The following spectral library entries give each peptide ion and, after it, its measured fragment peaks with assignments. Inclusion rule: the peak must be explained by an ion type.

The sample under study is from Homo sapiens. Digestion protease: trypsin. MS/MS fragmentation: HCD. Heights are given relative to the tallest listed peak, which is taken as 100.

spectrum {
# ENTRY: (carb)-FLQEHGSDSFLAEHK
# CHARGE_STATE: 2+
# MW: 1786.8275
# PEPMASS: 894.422
[129.103:76.6] [y1-H2O] [130.086:14.9] [y1-NH3] [147.113:28.8] [y1] [163.087:47.5] [a1] [191.082:93.8] [b1] [266.162:73.4] [y2-H2O]
[284.171:100.0] [y2] [304.165:57.9] [b2] [371.194:14.4] [LQE internal] [395.207:10.6] [y3-H2O] [413.210:9.1] [y3] [484.250:28.9] [y4]
[597.338:8.8] [y5] [614.292:28.3] [y11 2+] [681.306:8.3] [b5-NH3] [734.334:10.4] [y13-NH3 2+] [734.837:15.1] [y13-NH3 2+ iso1] [831.434:27.1] [y7]
[1033.498:13.3] [y9] [1072.504:9.2] [y10-H2O] [1090.524:62.1] [y10] [1227.570:27.2] [y11] [1228.583:32.3] [y11 iso1] [1356.630:10.4] [y12]
[1375.617:8.7] [b12]
}
Certainty: 0.99

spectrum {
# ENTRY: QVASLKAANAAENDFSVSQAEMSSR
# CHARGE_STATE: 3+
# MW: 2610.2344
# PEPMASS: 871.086
[101.071:3.7] [a1] [120.081:18.0] [imm(F)] [175.119:6.4] [y1] [200.140:29.9] [a2] [201.087:4.0] [AE internal] [210.124:5.2] [b2-H2O]
[216.098:5.1] [SQ internal] [228.134:17.2] [b2] [230.077:6.7] [ND internal] [235.108:4.6] [FS internal] [262.151:8.6] [y2] [282.145:3.8] [b3-NH3]
[299.172:8.0] [b3] [341.109:5.3] [END-H2O internal] [349.184:22.4] [y3] [359.119:5.3] [END internal] [368.193:3.9] [b4-H2O] [369.178:4.0] [b4-NH3]
[377.145:3.9] [NDF internal] [430.157:4.6] [AEND internal] [469.260:7.5] [b10-NH3 2+] [480.224:19.6] [y4] [481.277:5.7] [b5-H2O] [504.777:3.8] [b11-NH3 2+]
[568.805:4.2] [b12-H2O 2+] [609.267:24.4] [y5] [625.830:3.9] [b13-H2O 2+] [626.325:4.1] [b13-NH3 2+] [680.304:34.1] [y6] [683.343:22.7] [b14-H2O 2+]
[692.347:10.8] [b14 2+] [769.460:4.7] [b8] [800.392:7.2] [b16-H2O 2+] [800.893:8.2] [b16-H2O 2+ iso1] [808.362:23.2] [y7] [865.082:4.2] [precursor-H2O 3+]
[866.478:4.9] [b9-NH3] [878.370:5.2] [y8-NH3] [895.394:100.0] [y8] [937.513:5.7] [b10-NH3] [954.536:5.1] [b10] [994.464:36.4] [y9]
[1008.554:4.6] [b11-NH3] [1025.577:6.3] [b11] [1063.485:3.8] [y10-H2O] [1081.495:49.5] [y10] [1137.594:5.2] [b12-NH3] [1154.616:5.8] [b12]
[1192.560:7.9] [y23 2+] [1228.564:19.1] [y11] [1343.588:8.9] [y12] [1366.659:5.4] [b14-NH3] [1383.686:4.9] [b14] [1457.634:6.2] [y13]
[1586.678:3.8] [y14]
}
Certainty: 0.99